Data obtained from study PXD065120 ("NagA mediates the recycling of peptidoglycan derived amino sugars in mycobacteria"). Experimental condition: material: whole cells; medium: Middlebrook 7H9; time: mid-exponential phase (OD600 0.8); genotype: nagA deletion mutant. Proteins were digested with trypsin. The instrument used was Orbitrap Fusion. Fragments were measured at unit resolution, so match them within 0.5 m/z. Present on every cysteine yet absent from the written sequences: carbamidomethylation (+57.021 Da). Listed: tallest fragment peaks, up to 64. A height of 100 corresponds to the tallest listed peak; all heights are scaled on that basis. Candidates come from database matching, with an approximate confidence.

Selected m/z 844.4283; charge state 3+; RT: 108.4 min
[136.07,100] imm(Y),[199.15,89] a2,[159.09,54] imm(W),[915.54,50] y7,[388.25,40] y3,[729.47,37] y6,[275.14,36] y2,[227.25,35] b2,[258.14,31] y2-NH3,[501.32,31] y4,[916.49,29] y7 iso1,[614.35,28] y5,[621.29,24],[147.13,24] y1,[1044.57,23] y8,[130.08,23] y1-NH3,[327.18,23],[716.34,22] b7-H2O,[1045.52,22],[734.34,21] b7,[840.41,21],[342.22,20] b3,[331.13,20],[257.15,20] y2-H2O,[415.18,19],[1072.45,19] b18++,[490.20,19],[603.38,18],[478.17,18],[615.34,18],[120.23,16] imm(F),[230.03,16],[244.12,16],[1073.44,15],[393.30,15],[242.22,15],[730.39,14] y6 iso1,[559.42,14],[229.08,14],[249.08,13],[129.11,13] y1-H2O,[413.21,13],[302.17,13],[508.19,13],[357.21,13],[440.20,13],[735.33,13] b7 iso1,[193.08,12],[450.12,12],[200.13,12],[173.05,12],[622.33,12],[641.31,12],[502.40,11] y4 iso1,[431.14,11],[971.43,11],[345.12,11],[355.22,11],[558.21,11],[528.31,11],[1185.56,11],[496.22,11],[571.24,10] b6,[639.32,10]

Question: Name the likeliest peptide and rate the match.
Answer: LIDGATYLFTNDYEWDLLLQK
How sure: 0.99
Next best: none